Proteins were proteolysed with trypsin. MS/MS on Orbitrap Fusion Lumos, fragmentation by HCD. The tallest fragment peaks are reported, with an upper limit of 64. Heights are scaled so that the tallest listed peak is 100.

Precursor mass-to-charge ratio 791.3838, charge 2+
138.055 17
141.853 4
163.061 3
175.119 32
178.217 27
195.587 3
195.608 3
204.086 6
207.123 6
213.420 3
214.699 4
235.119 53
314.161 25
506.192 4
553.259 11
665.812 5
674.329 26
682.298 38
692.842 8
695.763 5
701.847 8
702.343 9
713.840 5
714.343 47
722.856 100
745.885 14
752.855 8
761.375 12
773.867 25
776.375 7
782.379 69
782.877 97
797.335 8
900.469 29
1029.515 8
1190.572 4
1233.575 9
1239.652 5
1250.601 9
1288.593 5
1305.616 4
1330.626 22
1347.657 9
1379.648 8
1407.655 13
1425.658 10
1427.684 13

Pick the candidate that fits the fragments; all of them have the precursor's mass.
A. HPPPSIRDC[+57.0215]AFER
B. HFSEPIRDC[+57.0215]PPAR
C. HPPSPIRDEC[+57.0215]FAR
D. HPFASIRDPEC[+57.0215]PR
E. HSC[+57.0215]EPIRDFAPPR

Answer: C

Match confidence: 0.99
Fragment matches: y1 175.119, y4 553.259, y5 682.298, y6 797.335, y10 1250.601, y11 1347.657, y11 2+ 674.329, y12 2+ 722.856, b2 235.119, b8 900.469, b9 1029.515, b12 1407.655, y10-NH3 1233.575, y11-NH3 1330.626, y11-NH3 2+ 665.812, y12-NH3 1427.684, y12-H2O 2+ 713.840, y12-NH3 2+ 714.343, b3-H2O 314.161, a2 207.123, a12 1379.648, prec-H2O 2+ 782.379, prec-NH3 2+ 782.877